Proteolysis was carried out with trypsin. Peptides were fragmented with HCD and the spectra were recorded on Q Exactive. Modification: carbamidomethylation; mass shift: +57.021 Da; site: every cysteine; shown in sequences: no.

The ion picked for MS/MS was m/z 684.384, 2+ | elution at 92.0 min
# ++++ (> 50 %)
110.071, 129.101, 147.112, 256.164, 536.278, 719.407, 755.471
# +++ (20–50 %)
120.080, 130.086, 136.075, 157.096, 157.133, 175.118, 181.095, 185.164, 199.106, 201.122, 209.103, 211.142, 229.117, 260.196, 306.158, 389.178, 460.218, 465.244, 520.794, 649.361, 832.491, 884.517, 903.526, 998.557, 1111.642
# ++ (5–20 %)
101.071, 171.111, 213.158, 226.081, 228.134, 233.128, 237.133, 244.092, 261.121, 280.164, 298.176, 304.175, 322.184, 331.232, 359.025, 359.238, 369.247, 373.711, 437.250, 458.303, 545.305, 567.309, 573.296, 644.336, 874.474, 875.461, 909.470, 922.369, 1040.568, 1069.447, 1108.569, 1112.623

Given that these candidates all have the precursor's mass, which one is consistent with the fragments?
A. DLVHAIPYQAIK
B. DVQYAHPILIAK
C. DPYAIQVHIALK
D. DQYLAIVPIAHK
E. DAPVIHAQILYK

Chosen: A (DLVHAIPYQAIK).

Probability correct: 99%
Fragment matches: 147.112 y1 | 260.196 y2 | 331.232 y3 | 719.407 y6 | 832.491 y7 | 903.526 y8 | 520.794 y9²⁺ | 229.117 b2 | 465.244 b4 | 536.278 b5 | 649.361 b6 | 373.711 b7²⁺ | 909.470 b8 | 1108.569 b10 | 129.101 y1-H2O | 130.086 y1-NH3 | 201.122 a2 | 437.250 a4 | 185.164 internal LV-CO | 209.103 internal HA | 211.142 internal IP | 213.158 internal LV | 233.128 internal PY-CO | 237.133 internal VH | 261.121 internal PY | 322.184 internal HAI | 389.178 internal PYQ | 460.218 internal PYQA | 573.296 internal PYQAI | 101.071 immonium Q | 110.071 immonium H | 136.075 immonium Y